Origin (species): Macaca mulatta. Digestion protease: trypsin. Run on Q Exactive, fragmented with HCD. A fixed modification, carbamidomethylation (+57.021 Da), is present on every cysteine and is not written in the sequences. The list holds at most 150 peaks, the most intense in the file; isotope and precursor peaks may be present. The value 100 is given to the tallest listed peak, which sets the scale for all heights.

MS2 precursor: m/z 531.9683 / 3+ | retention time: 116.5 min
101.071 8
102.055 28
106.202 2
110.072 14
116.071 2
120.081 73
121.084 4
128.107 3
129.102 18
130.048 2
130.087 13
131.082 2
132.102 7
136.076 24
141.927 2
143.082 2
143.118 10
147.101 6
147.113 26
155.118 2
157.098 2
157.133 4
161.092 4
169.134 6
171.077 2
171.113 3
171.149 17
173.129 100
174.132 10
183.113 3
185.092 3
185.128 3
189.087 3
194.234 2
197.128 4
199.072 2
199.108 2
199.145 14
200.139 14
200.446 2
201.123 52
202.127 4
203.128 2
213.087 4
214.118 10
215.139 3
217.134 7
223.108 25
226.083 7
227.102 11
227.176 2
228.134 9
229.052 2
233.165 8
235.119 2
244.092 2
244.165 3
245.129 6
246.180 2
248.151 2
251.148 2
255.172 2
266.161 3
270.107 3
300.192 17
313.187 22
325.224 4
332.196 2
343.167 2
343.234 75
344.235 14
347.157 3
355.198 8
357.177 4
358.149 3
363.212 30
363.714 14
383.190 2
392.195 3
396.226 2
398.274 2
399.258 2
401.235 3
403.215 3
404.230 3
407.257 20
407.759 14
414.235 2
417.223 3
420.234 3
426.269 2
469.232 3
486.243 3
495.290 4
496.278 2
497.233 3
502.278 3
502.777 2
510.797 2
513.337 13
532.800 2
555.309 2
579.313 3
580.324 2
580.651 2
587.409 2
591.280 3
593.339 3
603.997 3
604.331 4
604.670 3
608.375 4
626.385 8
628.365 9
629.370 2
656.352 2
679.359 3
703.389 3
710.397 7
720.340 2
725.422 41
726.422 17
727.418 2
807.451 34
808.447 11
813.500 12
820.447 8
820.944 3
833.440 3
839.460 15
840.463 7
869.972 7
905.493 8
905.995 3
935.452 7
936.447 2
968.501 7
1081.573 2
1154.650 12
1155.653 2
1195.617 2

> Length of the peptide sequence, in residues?
15 residues in total.

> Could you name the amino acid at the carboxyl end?
K, that is, lysine.

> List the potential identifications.
TVVVNIENPDGIPVK (confidence 0.99)

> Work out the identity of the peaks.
[(147.113, "y1"), (246.180, "y2"), (343.234, "y3"), (513.337, "y5"), (628.365, "y6"), (725.422, "y7"), (363.212, "y7^2+"), (839.460, "y8"), (420.234, "y8^2+"), (968.501, "y9"), (1195.617, "y11"), (201.123, "b2"), (300.192, "b3"), (399.258, "b4"), (626.385, "b6"), (129.102, "y1-H2O"), (130.087, "y1-NH3"), (325.224, "y3-H2O"), (183.113, "b2-H2O"), (495.290, "b5-H2O"), (496.278, "b5-NH3"), (608.375, "b6-H2O"), (173.129, "a2"), (143.118, "internal-GI-CO"), (169.134, "internal-PV-CO"), (171.113, "internal-GI"), (171.149, "internal-VV-CO"), (185.092, "internal-PD-CO"), (197.128, "internal-PV"), (199.145, "internal-VV"), (200.139, "internal-NI-CO"), (213.087, "internal-PD"), (214.118, "internal-VN"), (226.083, "internal-EN-H2O"), (228.134, "internal-NI"), (244.092, "internal-EN"), (270.107, "internal-PDG"), (313.187, "internal-VVN"), (357.177, "internal-NIE"), (383.190, "internal-PDGI"), (426.269, "internal-VVNI"), (579.313, "internal-PDGIPV"), (102.055, "imm. E"), (174.132, "a2 M+1"), (202.127, "b2 M+1"), (344.235, "y3 M+1"), (363.714, "y7^2+ M+1"), (629.370, "y6 M+1"), (726.422, "y7 M+1"), (840.463, "y8 M+1")]